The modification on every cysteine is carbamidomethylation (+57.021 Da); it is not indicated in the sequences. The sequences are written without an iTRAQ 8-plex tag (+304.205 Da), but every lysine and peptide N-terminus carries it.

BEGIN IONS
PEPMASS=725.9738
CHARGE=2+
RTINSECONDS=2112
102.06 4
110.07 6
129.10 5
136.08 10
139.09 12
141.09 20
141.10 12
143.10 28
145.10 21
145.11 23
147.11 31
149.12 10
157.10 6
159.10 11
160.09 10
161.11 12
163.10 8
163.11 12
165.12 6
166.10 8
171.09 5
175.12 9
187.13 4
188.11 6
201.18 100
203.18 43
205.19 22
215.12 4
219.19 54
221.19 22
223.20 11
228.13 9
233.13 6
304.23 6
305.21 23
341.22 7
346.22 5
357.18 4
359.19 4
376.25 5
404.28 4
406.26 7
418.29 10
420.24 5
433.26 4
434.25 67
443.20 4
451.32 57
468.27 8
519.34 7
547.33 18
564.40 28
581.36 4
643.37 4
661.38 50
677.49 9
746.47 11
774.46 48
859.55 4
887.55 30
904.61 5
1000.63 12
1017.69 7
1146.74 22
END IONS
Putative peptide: ELNLILK
Match confidence: 90%
Also possible: ELNLIIK, probability 5%
Mass alone cannot separate the I and L versions.
Chemical formula: C53[13C]14H119N15[15N]2O17 | Theoretical neutral mass: 1449.9380 Da | Error: -3.4 ppm
Annotated peaks for the leading candidate: y1 451.32 | y2 564.40 | y3 677.49 | y5 904.61 | y6 1017.69 | b1 434.25 | b2 547.33 | b3 661.38 | b4 774.46 | b5 887.55 | b6 1000.63 | b3-H2O 643.37 | a1 406.26 | a2 519.34 | a4 746.47 | a5 859.55 | int(LNL) 341.22 | immonium E 102.06 | whole tag 305.21

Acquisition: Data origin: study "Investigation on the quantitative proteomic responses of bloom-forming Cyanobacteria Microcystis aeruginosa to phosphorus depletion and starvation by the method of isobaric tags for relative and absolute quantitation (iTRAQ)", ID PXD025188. Organism: Microcystis aeruginosa. Sample conditions: strain: FACHB-905; material: cells; medium: BG-11 with varied phosphorus; time: 7 days; mixed conditions: phosphorus 5.4 mg/L (2 replicates), 0.054 mg/L (3 replicates), 0 mg/L (3 replicates); fraction: SCX fraction 7. Digestion: trypsin. Spectra were acquired by HCD fragmentation; the instrument was Q Exactive HF.